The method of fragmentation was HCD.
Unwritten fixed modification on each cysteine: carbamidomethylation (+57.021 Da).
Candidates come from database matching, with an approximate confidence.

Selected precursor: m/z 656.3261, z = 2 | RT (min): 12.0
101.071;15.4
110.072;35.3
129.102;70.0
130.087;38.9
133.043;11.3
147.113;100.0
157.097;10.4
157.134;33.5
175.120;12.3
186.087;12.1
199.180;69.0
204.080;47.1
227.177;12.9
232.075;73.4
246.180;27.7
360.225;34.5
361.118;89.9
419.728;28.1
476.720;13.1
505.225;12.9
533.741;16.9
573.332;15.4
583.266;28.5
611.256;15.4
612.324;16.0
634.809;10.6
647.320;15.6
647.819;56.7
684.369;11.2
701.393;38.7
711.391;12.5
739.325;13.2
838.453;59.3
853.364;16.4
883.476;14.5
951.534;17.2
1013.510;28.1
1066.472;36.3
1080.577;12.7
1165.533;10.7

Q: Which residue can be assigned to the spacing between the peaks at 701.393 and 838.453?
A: The gap equals 137.060 and corresponds to histidine (H), which has a residue mass of 137.059.

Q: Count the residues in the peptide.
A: It has 11 residues.

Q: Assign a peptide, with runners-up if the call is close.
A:
1. CAELHQNVNVK	firm, 99%

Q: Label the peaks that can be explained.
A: 101.071 -> immonium Q | 110.072 -> immonium H | 129.102 -> y1-H2O | 130.087 -> y1-NH3 | 133.043 -> a1 | 147.113 -> y1 | 204.080 -> a2 | 232.075 -> b2 | 246.180 -> y2 | 360.225 -> y3 | 361.118 -> b3 | 419.728 -> y7++ | 476.720 -> b8++ | 533.741 -> b9++ | 573.332 -> y5 | 583.266 -> b10++ | 611.256 -> b5 | 647.320 -> p-H2O++ | 647.819 -> p-NH3++ | 684.369 -> y6-NH3 | 701.393 -> y6 | 739.325 -> b6 | 838.453 -> y7 | 853.364 -> b7 | 951.534 -> y8 | 1066.472 -> b9 | 1080.577 -> y9 | 1165.533 -> b10

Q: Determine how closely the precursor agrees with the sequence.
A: The error is -1.9 ppm, given a calculated m/z of 656.3273.

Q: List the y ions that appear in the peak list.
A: y1, y2, y3, y5, y6, y7, y8 and y9.

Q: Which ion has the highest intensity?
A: The ion observed at m/z 147.113 is y1. It represents the last residue (K), charge 1+.